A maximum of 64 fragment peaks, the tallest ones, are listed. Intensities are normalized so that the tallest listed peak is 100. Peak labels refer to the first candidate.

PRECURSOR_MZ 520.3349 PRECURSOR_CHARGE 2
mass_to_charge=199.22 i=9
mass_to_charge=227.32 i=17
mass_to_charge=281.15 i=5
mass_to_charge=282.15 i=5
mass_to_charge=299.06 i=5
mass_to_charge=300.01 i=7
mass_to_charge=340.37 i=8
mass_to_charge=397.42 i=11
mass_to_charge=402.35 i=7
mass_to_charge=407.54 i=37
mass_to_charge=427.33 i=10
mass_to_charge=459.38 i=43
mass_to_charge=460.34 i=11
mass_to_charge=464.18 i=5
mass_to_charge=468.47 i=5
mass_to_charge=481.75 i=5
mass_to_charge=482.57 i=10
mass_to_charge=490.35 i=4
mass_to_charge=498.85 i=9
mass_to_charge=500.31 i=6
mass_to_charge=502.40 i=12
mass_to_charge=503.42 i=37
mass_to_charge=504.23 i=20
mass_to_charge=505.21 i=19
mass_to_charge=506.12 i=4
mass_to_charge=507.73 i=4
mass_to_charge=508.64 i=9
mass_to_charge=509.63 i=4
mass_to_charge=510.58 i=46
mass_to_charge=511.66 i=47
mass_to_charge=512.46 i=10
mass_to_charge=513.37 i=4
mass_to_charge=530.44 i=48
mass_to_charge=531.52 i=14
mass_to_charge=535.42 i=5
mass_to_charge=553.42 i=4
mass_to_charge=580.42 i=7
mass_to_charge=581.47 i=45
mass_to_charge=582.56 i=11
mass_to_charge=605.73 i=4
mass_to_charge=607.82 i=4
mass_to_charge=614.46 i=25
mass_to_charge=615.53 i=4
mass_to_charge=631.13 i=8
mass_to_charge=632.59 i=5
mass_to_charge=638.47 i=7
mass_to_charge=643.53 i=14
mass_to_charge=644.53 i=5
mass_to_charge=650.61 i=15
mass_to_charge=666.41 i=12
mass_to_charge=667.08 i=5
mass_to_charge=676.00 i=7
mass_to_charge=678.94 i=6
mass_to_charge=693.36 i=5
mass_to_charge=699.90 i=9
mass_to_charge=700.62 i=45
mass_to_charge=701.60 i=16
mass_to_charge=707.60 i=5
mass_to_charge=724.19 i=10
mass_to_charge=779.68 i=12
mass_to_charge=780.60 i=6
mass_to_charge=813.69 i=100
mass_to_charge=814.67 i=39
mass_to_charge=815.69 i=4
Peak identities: {"813.69": "y8", "530.44": "y5", "511.66": "p-H2O²⁺", "510.58": "b5", "581.47": "b6", "700.62": "y7", "459.38": "y4", "814.67": "y8 isotope", "407.54": "y8²⁺", "227.32": "b2", "701.60": "y7 isotope", "643.53": "y6", "531.52": "y5 isotope", "397.42": "b4", "582.56": "b6 isotope", "460.34": "y4 isotope", "199.22": "a2", "340.37": "b3", "638.47": "b7", "402.35": "y3", "644.53": "y6 isotope"}
Candidate: IILGLAGNLR - high, 99%
Modifications: none
Molecular formula: C47H86N14O12
Calculated monoisotopic mass: 1038.6550 Da
Mass error: +0.3 ppm
Bonds covered: 6 of 9
Observed mass: 1038.655 Da

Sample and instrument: Sample origin: Selaginella moellendorffii. Conditions of this sample: run type: fraction series; material: green tissue; extract: native protein extract, size exclusion chromatography; fraction: SEC fraction 20. Enzyme: trypsin. The mass spectrometer used for acquisition was Orbitrap Fusion Lumos. MS2 resolution: low (0.5 m/z tolerance).